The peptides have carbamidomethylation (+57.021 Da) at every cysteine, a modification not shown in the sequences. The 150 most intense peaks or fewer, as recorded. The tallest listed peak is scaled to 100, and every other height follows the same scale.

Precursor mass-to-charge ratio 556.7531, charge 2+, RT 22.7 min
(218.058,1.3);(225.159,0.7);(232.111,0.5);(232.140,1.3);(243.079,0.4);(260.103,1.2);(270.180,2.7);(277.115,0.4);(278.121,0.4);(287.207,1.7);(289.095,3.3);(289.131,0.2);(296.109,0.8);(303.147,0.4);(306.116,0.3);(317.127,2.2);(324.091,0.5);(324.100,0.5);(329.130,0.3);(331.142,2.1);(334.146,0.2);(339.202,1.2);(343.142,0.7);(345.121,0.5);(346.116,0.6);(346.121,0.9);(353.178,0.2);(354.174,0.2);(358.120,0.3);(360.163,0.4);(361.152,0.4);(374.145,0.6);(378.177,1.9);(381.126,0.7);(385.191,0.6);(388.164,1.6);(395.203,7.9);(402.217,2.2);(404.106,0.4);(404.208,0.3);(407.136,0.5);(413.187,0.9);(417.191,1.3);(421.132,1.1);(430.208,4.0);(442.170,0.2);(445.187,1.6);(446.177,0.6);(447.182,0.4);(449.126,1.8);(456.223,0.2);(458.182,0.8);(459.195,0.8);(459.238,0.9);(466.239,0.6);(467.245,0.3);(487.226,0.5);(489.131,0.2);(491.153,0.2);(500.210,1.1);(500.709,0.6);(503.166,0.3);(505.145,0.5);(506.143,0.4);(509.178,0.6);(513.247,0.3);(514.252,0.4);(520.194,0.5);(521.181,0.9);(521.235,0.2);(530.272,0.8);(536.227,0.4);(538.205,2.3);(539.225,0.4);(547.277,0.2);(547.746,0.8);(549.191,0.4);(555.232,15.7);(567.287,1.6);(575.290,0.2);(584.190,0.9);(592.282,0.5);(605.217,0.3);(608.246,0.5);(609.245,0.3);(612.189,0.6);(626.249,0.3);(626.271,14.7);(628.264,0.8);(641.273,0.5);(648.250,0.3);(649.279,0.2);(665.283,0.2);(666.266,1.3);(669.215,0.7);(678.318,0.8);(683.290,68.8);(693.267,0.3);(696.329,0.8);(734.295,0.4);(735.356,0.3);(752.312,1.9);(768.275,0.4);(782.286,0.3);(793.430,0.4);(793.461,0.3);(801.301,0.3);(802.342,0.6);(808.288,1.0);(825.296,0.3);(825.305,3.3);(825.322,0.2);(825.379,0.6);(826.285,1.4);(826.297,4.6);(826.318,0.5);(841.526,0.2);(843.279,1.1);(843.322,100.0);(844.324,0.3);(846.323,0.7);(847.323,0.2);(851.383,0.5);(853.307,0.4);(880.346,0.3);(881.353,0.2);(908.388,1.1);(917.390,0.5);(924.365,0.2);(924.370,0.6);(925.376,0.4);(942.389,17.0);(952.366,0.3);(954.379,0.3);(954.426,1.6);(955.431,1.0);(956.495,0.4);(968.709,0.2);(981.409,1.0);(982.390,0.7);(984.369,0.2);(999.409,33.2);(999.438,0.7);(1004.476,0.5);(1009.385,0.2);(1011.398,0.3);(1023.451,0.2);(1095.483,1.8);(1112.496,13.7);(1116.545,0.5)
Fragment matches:
- 232.14: y2 +GR
- 395.20: y3 +Y
- 626.27: y5 +AC
- 683.29: y6 +G
- 843.32: y7 +C
- 942.39: y8 +V
- 999.41: y9 +G
- 500.21: y9++
- 270.18: b3 +IGV
- 430.21: b4 +C
- 487.23: b5 +G
- 378.18: y3-NH3
- 538.21: y4-NH3
- 666.27: y6-NH3
- 826.30: y7-NH3
- 982.39: y9-NH3
- 402.22: a4
- 459.24: a5
- 547.75: p-H2O++
- 1112.50: p
- 218.06: CG internal
- 289.10: CGA internal
- 317.13: GVC internal
- 324.10: CY internal
- 374.15: GVCG internal
- 388.16: VCGA internal
- 449.13: CGAC internal
- 500.71: y9++ 13C
- 844.32: y7 13C
Match: IGVCGACYGR
Reliability: 0.99
Modified residues: only the fixed ones; Molecular formula: C45H73N15O14S2; Theoretical neutral mass: 1111.4903 Da; Precursor mass error: +1.2 ppm; Matched intensity: 77%; Protein match: DNA-directed RNA polymerase subunit beta' (rpoC, Q9AAU1); Position in protein: 888-897; Taxon: Caulobacter vibrioides; Stretches of unproven order: A6-C7, G9-R10

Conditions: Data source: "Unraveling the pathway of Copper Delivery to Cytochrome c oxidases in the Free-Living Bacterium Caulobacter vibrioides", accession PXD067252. Organism of origin: Caulobacter vibrioides NA1000. Experimental condition: strain: NA1000; material: whole cells. Protease: trypsin. Instrument | timsTOF Pro.